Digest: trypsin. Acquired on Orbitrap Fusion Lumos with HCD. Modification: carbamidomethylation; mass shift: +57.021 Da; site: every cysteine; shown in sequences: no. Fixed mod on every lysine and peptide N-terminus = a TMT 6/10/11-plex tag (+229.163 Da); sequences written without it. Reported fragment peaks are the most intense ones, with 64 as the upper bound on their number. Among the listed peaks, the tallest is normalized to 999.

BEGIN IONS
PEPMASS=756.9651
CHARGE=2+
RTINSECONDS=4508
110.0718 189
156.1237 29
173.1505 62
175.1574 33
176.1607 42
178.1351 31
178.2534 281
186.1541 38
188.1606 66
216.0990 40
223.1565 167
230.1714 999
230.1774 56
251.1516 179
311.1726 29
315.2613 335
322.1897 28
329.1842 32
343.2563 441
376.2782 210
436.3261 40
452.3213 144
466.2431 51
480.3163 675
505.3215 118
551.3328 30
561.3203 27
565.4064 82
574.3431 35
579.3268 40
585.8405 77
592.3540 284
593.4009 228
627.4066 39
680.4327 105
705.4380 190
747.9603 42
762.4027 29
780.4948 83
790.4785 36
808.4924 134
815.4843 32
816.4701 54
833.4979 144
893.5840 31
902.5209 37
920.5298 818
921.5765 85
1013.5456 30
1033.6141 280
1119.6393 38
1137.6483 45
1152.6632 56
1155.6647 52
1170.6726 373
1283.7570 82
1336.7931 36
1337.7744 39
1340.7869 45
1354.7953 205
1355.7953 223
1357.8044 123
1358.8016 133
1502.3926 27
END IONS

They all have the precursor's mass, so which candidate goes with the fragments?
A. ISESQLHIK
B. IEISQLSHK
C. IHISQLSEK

Candidate C.

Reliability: secure
Peak identities: imm(H) at 110.07, int. SQ at 216.10, int. HI-CO at 223.16, tag ion at 230.17, int. HI at 251.15, int. ISQ-H2O at 311.17, a1 at 315.26, int. ISQ at 329.18, b1 at 343.26, y1 at 376.28, a2 at 452.32, int. HISQ at 466.24, b2 at 480.32, y2 at 505.32, a3 at 565.41, y3-H2O at 574.34, y8++ at 585.84, y3 at 592.35, b3 at 593.40, b4 at 680.43, y4 at 705.44, precursor-H2O++ at 747.96, a5 at 780.49, b5-H2O at 790.48, b5 at 808.49, y5-H2O at 815.48, y5-NH3 at 816.47, y5 at 833.50, a6 at 893.58, y6-H2O at 902.52, y6 at 920.53, b6 at 921.58, y7 at 1033.61, b8-H2O at 1119.64, b8 at 1137.65, y8-H2O at 1152.66, y8 at 1170.67